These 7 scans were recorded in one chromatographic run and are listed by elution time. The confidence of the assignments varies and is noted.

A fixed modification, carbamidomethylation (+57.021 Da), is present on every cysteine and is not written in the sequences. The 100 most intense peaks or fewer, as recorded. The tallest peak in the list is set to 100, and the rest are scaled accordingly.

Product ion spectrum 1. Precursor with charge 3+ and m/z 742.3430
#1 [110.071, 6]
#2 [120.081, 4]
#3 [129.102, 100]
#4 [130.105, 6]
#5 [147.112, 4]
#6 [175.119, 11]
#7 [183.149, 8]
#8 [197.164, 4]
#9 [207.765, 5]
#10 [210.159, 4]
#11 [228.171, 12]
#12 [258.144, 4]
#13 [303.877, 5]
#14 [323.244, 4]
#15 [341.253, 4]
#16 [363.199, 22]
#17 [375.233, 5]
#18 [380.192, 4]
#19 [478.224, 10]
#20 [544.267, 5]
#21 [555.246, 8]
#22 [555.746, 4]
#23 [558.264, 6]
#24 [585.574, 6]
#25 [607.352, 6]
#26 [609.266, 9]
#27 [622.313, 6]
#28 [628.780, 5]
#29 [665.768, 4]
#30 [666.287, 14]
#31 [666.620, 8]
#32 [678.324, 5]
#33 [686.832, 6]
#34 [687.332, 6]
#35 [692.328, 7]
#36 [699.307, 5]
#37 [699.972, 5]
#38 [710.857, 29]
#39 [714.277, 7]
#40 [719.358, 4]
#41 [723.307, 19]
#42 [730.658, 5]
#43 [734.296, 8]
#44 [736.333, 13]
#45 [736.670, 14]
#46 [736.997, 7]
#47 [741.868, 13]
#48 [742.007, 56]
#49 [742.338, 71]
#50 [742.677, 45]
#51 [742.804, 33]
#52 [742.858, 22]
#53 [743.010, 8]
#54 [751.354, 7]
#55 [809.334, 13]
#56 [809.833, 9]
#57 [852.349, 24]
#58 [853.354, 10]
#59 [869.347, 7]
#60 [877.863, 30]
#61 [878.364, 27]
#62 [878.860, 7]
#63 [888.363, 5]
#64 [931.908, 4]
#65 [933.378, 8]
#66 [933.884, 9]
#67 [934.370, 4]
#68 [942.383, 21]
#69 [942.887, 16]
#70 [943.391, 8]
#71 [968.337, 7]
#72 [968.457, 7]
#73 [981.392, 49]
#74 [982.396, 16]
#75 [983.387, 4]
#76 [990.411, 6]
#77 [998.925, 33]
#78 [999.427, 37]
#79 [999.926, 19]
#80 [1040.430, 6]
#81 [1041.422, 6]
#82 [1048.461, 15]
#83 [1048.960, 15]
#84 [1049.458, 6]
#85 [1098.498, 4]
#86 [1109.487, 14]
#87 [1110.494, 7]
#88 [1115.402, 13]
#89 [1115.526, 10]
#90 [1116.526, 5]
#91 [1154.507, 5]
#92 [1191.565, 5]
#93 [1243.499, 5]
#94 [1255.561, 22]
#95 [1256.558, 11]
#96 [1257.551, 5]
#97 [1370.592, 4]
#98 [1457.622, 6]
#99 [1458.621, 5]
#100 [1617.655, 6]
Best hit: KVIEHCSNFKEENMDTSR at M+1
Match probability: 0.99
Alternative assignments: -
Mods: only the fixed ones
Matched intensity: 69%
Bonds covered: 16 of 17
Protein match: Protein zer-1 homolog (ZER1, Q7Z7L7)
Stretches of unproven order: T16-S17
Fragment matches: 110.071 = immonium H; 120.081 = immonium F; 175.119 = y1+; 210.159 = b2-H2O+; 228.171 = b2+; 258.144 = KE internal; 323.244 = b3-H2O+; 341.253 = b3+; 363.199 = y3+; 380.192 = IEH internal; 478.224 = y4+; 555.246 = y9++; 555.746 = y9++ M+1; 558.264 = b9++; 607.352 = b5+; 609.266 = y5+; 622.313 = b10++; 628.780 = y10++; 666.287 = y16+++; 666.620 = y16+++ M+1; 678.324 = b11-NH3++; 686.832 = b11++; 687.332 = b11++ M+1; 699.307 = y17+++; 723.307 = y6+; 736.333 = p-NH3+++; 736.670 = p-NH3+++ M+1; 742.007 = p+++; 742.338 = p+++ M+1; 742.677 = p+++ M+2; 743.010 = p+++ M+3; 751.354 = b12++; 809.334 = y13++; 809.833 = y13++ M+1; 852.349 = y7+; 853.354 = y7+ M+1; 869.347 = y14-NH3++; 877.863 = y14++; 878.364 = y14++ M+1; 878.860 = y14++ M+2; 933.378 = y15-H2O++; 933.884 = y15-H2O++ M+1; 942.383 = y15++; 942.887 = y15++ M+1; 943.391 = y15++ M+2; 968.457 = b8+; 981.392 = y8+; 982.396 = y8+ M+1; 990.411 = y16-NH3++; 998.925 = y16++; 999.427 = y16++ M+1; 999.926 = y16++ M+2; 1048.461 = y17++; 1048.960 = y17++ M+1; 1049.458 = y17++ M+2; 1098.498 = b9-NH3+; 1109.487 = y9+; 1110.494 = y9+ M+1; 1115.526 = b9+; 1116.526 = b9+ M+1; 1370.592 = y11+; 1457.622 = y12+; 1458.621 = y12+ M+1; 1617.655 = y13+

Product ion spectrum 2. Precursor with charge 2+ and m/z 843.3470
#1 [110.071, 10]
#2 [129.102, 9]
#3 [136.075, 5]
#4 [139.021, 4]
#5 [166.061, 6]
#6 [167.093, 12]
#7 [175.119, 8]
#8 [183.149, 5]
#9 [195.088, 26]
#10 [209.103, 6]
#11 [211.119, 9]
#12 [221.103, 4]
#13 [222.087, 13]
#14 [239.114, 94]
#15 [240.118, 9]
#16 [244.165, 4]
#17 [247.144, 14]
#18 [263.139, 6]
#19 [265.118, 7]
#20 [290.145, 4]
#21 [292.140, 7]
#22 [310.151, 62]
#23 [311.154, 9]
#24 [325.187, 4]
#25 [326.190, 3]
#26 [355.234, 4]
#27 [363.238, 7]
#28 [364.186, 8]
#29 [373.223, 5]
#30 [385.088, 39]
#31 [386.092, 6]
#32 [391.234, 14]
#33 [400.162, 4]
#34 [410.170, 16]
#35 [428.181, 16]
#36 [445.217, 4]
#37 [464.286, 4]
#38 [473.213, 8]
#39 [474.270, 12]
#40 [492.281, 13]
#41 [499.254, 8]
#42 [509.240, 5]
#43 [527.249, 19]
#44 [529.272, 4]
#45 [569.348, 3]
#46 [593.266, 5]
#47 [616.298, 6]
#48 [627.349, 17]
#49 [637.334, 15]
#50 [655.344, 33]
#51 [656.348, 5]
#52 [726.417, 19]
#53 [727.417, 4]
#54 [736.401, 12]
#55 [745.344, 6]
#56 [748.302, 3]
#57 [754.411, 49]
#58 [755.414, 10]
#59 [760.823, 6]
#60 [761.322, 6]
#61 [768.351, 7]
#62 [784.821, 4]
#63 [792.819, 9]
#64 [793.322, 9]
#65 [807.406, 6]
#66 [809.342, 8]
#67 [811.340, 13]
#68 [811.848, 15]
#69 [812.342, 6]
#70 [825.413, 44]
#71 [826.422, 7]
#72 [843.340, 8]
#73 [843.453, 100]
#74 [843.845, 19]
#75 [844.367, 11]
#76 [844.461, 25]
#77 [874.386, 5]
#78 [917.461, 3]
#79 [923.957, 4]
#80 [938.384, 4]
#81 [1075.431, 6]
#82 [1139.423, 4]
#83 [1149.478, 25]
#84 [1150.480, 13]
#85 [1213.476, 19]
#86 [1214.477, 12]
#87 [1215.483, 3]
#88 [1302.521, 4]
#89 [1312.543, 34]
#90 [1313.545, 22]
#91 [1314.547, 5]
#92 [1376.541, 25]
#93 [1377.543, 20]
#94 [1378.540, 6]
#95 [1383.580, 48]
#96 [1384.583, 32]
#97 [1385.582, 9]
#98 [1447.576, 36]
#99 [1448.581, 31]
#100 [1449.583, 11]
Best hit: THAYGW[Dioxidation]ESEAAM[Oxidation]ER
Match probability: 0.90
Alternative assignments: -
Mods: dioxidation on W6 and oxidation on M12
Matched intensity: 49%
Bonds covered: 8 of 13
Protein match: Cysteine desulfurase (NFS1, Q9Y697)
Stretches of unproven order: G5-W6, S8-E9, A10-E13
Fragment matches: 110.071 = immonium H; 136.075 = immonium Y; 175.119 = y1+; 211.119 = a2+; 221.103 = b2-H2O+; 239.114 = b2+; 240.118 = b2+ M+1; 292.140 = b3-H2O+; 310.151 = b3+; 311.154 = b3+ M+1; 445.217 = a4+; 473.213 = b4+; 529.272 = y5-CH4SO+; 593.266 = y5+; 745.344 = y7-CH4SO+; 748.302 = b6+; 760.823 = y13-CH4SO++; 761.322 = y13-CH4SO++ M+1; 792.819 = y13++; 793.322 = y13++ M+1; 809.342 = y7+; 811.340 = p-CH4SO++; 811.848 = p-CH4SO++ M+1; 843.340 = p++; 874.386 = y8-CH4SO+; 938.384 = y8+; 1139.423 = y9-NH3+; 1149.478 = y10-CH4SO+; 1150.480 = y10-CH4SO+ M+1; 1213.476 = y10+; 1214.477 = y10+ M+1; 1215.483 = y10+ M+2; 1312.543 = y11-CH4SO+; 1313.545 = y11-CH4SO+ M+1; 1314.547 = y11-CH4SO+ M+2; 1376.541 = y11+; 1377.543 = y11+ M+1; 1378.540 = y11+ M+2; 1383.580 = y12-CH4SO+; 1384.583 = y12-CH4SO+ M+1; 1385.582 = y12-CH4SO+ M+2; 1447.576 = y12+; 1448.581 = y12+ M+1; 1449.583 = y12+ M+2

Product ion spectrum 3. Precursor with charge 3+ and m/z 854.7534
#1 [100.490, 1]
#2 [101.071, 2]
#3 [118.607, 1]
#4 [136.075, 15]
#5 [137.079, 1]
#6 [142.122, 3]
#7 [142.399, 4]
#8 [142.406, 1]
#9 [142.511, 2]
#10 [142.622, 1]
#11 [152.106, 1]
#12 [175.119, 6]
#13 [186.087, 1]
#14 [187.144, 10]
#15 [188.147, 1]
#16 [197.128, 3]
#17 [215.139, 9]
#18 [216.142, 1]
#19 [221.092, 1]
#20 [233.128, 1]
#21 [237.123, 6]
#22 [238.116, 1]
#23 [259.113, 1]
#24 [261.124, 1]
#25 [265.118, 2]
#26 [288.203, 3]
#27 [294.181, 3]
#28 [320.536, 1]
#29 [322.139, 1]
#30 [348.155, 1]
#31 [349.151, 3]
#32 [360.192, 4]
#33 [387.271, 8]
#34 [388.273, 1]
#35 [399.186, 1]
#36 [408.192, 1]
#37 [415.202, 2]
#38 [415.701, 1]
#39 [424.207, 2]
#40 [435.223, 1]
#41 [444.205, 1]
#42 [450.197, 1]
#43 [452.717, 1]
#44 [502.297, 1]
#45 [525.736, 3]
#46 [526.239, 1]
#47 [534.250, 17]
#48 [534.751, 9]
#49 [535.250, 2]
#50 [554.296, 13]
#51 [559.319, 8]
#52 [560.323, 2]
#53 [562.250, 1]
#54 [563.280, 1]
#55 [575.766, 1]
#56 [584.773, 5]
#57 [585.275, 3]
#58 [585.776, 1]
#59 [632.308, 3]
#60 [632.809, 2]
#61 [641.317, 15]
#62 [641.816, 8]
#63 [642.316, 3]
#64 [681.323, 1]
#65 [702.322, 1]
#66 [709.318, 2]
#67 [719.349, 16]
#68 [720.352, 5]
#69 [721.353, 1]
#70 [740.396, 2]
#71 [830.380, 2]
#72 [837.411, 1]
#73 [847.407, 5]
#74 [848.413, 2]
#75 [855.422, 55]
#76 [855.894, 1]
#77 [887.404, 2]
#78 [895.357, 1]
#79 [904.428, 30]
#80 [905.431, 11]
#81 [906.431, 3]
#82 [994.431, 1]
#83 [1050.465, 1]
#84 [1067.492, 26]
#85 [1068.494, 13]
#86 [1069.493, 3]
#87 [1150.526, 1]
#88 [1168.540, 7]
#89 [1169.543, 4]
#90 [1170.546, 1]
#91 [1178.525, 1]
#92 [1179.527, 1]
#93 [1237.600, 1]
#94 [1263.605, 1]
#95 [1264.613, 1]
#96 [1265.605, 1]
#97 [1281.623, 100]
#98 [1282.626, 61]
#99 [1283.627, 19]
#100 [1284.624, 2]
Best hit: NADVIAGFEDGVIVEQGSHSELM[Oxidation]K at M+1
Match probability: 0.55
Alternative assignments: QNRICGFLDIEEHENSGKFLR (confidence 0.10)
Fragment matches, taking the likeliest candidate: 101.071 = immonium Q; 186.087 = b2+; 415.202 = y7-H2O++; 415.701 = y7-H2O++ M+1; 424.207 = y7++; 444.205 = y8-NH3++; 452.717 = y8++; 830.380 = y7-NH3+; 847.407 = y7+; 848.413 = y7+ M+1; 887.404 = y8-NH3+; 904.428 = y8+; 905.431 = y8+ M+1; 906.431 = y8+ M+2

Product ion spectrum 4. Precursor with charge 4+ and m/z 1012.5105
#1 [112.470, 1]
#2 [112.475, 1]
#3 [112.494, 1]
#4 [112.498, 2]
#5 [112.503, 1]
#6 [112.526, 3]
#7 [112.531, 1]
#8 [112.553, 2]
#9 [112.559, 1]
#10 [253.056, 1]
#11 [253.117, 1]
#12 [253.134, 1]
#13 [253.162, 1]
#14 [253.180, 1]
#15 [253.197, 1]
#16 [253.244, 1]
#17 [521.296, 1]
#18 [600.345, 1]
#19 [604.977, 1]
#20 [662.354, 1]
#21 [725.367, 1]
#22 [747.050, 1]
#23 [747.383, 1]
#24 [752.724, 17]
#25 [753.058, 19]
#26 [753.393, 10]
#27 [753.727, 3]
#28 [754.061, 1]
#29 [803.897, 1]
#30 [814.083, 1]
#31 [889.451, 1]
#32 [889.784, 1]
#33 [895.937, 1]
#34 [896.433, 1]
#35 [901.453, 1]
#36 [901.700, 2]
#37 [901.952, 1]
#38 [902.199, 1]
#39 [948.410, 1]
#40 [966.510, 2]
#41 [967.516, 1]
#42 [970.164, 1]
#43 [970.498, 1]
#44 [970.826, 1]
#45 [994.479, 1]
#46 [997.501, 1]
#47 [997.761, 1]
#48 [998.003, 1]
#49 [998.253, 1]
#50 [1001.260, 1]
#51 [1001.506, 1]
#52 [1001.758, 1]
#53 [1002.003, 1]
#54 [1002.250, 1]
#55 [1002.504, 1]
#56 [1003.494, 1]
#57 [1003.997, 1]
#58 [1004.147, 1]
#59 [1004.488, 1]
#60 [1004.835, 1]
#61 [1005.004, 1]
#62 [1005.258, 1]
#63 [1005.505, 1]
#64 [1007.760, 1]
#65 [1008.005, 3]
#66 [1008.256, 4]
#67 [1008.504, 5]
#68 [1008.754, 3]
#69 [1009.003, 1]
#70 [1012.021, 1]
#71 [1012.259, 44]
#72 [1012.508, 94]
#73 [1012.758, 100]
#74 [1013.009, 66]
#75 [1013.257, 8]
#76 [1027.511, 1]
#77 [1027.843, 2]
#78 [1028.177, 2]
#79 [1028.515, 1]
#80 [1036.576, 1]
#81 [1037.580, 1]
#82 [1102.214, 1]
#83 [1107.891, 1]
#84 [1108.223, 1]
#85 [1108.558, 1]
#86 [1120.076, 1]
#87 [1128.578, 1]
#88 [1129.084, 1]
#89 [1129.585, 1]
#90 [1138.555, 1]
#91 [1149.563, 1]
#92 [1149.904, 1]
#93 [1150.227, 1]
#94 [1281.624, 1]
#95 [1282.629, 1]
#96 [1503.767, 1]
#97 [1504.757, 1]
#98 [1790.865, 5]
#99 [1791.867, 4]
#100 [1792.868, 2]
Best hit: VKTDRPLPENPYHSRPRPDPSPEIEGDLQPATHGSR at M+1
Match probability: 0.25
Alternative assignments: VKTDRPLPEN[Deamidated]PYHSRPRPDPSPEIEGDLQPATHGSR (confidence 0.15)
Fragment matches, taking the likeliest candidate: 600.345 = b5+; 725.367 = y7+; 752.724 = b19+++; 753.058 = b19+++ M+1; 753.393 = b19+++ M+2; 753.727 = b19+++ M+3; 803.897 = y15++; 814.083 = b21+++; 889.451 = b23+++; 889.784 = b23+++ M+1; 895.937 = y17++; 896.433 = y17++ M+1; 966.510 = y9+; 967.516 = y9+ M+1; 970.164 = b25+++; 970.498 = b25+++ M+1; 970.826 = b25+++ M+2; 1004.147 = y27+++; 1004.488 = y27+++ M+1; 1007.760 = p-H2O++++; 1008.005 = p-NH3++++; 1008.256 = p-NH3++++ M+1; 1008.504 = p-NH3++++ M+2; 1008.754 = p-NH3++++ M+3; 1012.259 = p++++; 1012.508 = p++++ M+1; 1012.758 = p++++ M+2; 1013.009 = p++++ M+3; 1027.511 = b27+++; 1027.843 = b27+++ M+1; 1028.177 = b27+++ M+2; 1028.515 = b27+++ M+3; 1036.576 = b9+; 1037.580 = b9+ M+1; 1107.891 = b29+++; 1108.223 = b29+++ M+1; 1108.558 = b29+++ M+2; 1120.076 = b19-NH3++; 1128.578 = b19++; 1129.084 = b19++ M+1; 1129.585 = b19++ M+2; 1138.555 = y11+; 1149.563 = y31+++; 1149.904 = y31+++ M+1; 1790.865 = y17+; 1791.867 = y17+ M+1; 1792.868 = y17+ M+2

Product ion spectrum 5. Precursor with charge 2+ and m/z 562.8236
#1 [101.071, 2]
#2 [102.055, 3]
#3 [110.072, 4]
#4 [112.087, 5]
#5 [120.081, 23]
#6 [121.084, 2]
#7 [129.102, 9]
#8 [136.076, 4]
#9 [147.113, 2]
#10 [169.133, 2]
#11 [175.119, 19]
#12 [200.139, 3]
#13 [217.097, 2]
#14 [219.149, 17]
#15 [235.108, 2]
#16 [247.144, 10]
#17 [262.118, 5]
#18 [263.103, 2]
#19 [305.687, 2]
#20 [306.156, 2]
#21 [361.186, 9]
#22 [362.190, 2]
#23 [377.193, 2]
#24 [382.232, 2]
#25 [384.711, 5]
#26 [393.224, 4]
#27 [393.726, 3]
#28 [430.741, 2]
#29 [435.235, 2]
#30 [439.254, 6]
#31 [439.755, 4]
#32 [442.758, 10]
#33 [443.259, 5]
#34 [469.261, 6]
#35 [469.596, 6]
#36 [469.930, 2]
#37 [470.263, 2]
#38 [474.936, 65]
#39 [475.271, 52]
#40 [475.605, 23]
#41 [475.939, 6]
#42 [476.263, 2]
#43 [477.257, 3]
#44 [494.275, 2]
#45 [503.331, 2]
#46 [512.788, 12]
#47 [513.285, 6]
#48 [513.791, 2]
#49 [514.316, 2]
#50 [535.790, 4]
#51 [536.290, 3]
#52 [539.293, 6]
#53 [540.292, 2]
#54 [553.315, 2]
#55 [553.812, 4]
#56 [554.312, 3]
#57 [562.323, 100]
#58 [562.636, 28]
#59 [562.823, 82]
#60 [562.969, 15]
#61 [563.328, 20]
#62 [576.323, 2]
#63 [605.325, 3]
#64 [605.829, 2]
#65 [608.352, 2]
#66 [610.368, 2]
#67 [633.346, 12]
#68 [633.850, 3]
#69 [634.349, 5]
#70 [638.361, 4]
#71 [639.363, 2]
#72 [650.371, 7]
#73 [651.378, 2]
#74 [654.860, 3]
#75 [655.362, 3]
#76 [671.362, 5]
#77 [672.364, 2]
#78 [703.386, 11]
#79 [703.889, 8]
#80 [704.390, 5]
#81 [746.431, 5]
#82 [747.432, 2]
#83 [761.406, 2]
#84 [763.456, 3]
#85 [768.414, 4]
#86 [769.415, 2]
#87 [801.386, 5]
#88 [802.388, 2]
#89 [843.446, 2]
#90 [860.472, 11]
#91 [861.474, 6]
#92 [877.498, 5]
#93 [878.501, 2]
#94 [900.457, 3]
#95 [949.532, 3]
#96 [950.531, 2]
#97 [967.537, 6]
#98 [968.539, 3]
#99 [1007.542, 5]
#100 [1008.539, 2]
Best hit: VFNLGVYRR at M+1
Match probability: 0.99
Alternative assignments: -
Mods: none
Matched intensity: 60%
Bonds covered: 5 of 8
Protein match: 6-phosphofructo-2-kinase/fructose-2,6-bisphosphatase 2 (PFKFB2, O60825)
Stretches of unproven order: G5-R8
Fragment matches: 112.087 = immonium R-NH3; 120.081 = immonium F; 121.084 = immonium F M+1; 136.076 = immonium Y; 175.119 = y1+; 219.149 = a2+; 247.144 = b2+; 262.118 = FN internal; 361.186 = b3+; 362.190 = b3+ M+1; 382.232 = y6++; 430.741 = y7-NH3++; 439.254 = y7++; 439.755 = y7++ M+1; 475.271 = b8++; 476.263 = GVYR internal; 477.257 = y3-NH3+; 512.788 = y8++; 513.285 = y8++ M+1; 513.791 = y8++ M+2; 553.315 = p-H2O++; 553.812 = p-NH3++; 554.312 = p-NH3++ M+1; 562.323 = p++; 562.823 = p++ M+1; 563.328 = p++ M+2; 576.323 = y4-NH3+; 633.346 = y5-NH3+; 634.349 = y5-NH3+ M+1; 650.371 = y5+; 651.378 = y5+ M+1; 746.431 = y6-NH3+; 747.432 = y6-NH3+ M+1; 763.456 = y6+; 860.472 = y7-NH3+; 861.474 = y7-NH3+ M+1; 877.498 = y7+; 878.501 = y7+ M+1; 949.532 = b8+; 950.531 = b8+ M+1; 1007.542 = y8-NH3+; 1008.539 = y8-NH3+ M+1

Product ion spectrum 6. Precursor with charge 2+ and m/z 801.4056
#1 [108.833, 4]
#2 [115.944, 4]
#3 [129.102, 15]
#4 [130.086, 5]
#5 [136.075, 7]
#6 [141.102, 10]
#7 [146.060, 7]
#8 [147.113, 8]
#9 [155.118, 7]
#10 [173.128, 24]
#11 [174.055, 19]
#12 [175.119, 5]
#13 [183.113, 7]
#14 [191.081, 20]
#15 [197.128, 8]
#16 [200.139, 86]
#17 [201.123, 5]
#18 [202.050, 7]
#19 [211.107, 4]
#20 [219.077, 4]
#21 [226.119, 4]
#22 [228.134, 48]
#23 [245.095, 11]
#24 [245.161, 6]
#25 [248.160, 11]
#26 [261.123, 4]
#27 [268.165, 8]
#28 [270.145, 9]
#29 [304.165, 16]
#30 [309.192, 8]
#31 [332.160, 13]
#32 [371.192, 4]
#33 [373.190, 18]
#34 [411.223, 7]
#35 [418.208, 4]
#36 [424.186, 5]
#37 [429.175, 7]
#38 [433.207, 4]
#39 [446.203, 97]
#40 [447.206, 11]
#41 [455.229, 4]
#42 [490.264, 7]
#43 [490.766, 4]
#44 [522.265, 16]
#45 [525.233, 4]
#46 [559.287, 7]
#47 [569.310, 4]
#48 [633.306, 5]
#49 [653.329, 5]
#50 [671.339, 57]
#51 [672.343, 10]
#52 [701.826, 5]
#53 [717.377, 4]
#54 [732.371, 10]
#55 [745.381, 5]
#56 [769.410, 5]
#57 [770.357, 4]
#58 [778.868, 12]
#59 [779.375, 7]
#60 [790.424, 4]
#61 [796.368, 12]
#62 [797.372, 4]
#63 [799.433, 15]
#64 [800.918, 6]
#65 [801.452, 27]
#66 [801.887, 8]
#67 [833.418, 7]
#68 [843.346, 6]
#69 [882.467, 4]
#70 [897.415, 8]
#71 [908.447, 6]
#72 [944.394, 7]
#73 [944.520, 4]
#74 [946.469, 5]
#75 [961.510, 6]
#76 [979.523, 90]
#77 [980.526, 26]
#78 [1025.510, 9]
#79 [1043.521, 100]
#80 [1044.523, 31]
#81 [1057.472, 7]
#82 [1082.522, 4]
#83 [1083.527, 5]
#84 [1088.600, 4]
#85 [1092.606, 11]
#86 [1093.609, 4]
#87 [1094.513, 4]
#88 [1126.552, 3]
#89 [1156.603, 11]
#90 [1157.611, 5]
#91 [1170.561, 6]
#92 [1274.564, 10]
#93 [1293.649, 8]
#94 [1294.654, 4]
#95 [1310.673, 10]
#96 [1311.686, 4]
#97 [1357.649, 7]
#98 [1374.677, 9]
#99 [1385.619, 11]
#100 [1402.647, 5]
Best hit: NIW[Dioxidation]IPM[Oxidation]KPYYTK
Match probability: 0.90
Alternative assignments: -
Mods: dioxidation on W3 and oxidation on M6
Matched intensity: 69%
Bonds covered: 9 of 11
Protein match: ATP synthase F(0) complex subunit j, mitochondrial (ATP5MJ, P56378)
Stretches of unproven order: N1-I2, P8-Y9
Fragment matches: 129.102 = y1-H2O+; 130.086 = y1-NH3+; 136.075 = immonium Y; 147.113 = y1+; 200.139 = a2+; 211.107 = b2-NH3+; 228.134 = b2+; 245.095 = PM[Oxidation] internal; 248.160 = y2+; 261.123 = PY internal; 304.165 = IW[Dioxidation]-CO internal; 332.160 = IW[Dioxidation] internal; 373.190 = PM[Oxidation]K internal; 411.223 = y3+; 418.208 = a3+; 424.186 = PYY internal; 429.175 = b3-NH3+; 446.203 = b3+; 447.206 = b3+ M+1; 490.264 = y8-CH4SO++; 490.766 = y8-CH4SO++ M+1; 522.265 = y8++; 525.233 = PYYT internal; 559.287 = b4+; 633.306 = PM[Oxidation]KPY internal; 653.329 = y5-H2O+; 671.339 = y5+; 672.343 = y5+ M+1; 769.410 = p-CH4SO++; 796.368 = PM[Oxidation]KPYY internal; 797.372 = PM[Oxidation]KPYY internal M+1; 799.433 = y6+; 882.467 = y7-CH4SO+; 946.469 = y7+; 979.523 = y8-CH4SO+; 980.526 = y8-CH4SO+ M+1; 1025.510 = y8-H2O+; 1043.521 = y8+; 1044.523 = y8+ M+1; 1092.606 = y9-CH4SO+; 1093.609 = y9-CH4SO+ M+1; 1156.603 = y9+; 1157.611 = y9+ M+1; 1310.673 = y10-CH4SO+; 1311.686 = y10-CH4SO+ M+1; 1357.649 = y10-NH3+; 1374.677 = y10+

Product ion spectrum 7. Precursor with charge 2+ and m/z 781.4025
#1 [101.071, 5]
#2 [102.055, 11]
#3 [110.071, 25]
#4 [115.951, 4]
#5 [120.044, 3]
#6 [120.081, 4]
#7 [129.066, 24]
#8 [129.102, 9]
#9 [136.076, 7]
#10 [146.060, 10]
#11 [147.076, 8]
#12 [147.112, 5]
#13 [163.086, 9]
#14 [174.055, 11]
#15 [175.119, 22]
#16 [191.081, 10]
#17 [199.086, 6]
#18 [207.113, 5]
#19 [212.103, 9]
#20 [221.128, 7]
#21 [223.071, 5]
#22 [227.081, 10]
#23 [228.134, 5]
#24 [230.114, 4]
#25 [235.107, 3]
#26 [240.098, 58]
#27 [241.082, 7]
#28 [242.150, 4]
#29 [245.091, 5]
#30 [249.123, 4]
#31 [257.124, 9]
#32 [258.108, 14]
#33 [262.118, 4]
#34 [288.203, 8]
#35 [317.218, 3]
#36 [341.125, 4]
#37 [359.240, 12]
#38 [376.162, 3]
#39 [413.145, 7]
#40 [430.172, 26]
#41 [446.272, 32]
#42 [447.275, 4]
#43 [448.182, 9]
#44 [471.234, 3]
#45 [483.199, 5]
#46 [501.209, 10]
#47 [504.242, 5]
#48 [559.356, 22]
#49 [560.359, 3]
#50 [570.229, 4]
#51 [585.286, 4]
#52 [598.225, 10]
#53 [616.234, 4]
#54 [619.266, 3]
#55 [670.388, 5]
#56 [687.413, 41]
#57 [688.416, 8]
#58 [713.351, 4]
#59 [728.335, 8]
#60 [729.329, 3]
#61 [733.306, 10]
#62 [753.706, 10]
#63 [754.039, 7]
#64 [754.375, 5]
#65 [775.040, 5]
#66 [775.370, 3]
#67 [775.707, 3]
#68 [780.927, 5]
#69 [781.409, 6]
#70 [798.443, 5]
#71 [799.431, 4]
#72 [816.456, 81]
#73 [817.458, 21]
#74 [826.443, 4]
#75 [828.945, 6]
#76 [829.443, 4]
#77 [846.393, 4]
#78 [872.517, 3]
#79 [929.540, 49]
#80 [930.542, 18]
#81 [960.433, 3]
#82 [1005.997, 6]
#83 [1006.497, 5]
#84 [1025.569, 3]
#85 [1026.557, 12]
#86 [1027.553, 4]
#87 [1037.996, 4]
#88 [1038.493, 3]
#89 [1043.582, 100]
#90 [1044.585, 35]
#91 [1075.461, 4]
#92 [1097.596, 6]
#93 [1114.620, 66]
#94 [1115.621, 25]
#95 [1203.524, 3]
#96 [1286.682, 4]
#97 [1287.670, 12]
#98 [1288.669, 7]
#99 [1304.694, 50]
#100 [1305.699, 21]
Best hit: EQW[Trp->Kynurenin]ANLEQLSAIR
Match probability: 0.90
Alternative assignments: -
Mods: oxidation to kynurenine on W3
Matched intensity: 71%
Bonds covered: 11 of 12
Protein match: Spectrin beta chain, non-erythrocytic 1 (SPTBN1, Q01082)
Stretches of unproven order: E1-Q2
Fragment matches: 101.071 = immonium Q; 102.055 = a1+; 175.119 = y1+; 228.134 = NL internal; 230.114 = a2+; 240.098 = b2-H2O+; 241.082 = b2-NH3+; 242.150 = QL internal; 258.108 = b2+; 262.118 = W[Trp->Kynurenin]A internal; 288.203 = y2+; 359.240 = y3+; 376.162 = W[Trp->Kynurenin]AN internal; 430.172 = b3-H2O+; 446.272 = y4+; 447.275 = y4+ M+1; 448.182 = b3+; 501.209 = b4-H2O+; 559.356 = y5+; 560.359 = y5+ M+1; 616.234 = b5-NH3+; 670.388 = y6-NH3+; 687.413 = y6+; 688.416 = y6+ M+1; 728.335 = b6-H2O+; 798.443 = y7-H2O+; 799.431 = y7-NH3+; 816.456 = y7+; 817.458 = y7+ M+1; 929.540 = y8+; 930.542 = y8+ M+1; 1025.569 = y9-H2O+; 1026.557 = y9-NH3+; 1027.553 = y9-NH3+ M+1; 1043.582 = y9+; 1044.585 = y9+ M+1; 1097.596 = y10-NH3+; 1114.620 = y10+; 1115.621 = y10+ M+1; 1286.682 = y11-H2O+; 1287.670 = y11-NH3+; 1288.669 = y11-NH3+ M+1; 1304.694 = y11+; 1305.699 = y11+ M+1

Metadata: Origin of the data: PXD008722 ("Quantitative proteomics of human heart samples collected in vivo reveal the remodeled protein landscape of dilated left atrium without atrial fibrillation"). This sample is of Homo sapiens origin. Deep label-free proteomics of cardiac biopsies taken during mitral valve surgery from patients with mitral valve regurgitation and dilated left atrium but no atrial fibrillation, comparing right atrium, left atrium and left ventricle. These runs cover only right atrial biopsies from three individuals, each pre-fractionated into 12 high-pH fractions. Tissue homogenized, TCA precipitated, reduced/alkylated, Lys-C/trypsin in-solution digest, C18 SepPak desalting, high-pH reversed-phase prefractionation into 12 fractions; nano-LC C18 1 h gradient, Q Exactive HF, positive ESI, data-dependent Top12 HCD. Recorded for this sample: material: right atrium biopsy; clinical group: mitral valve regurgitation; fraction: 7. The protease here was trypsin. Fragmented using HCD.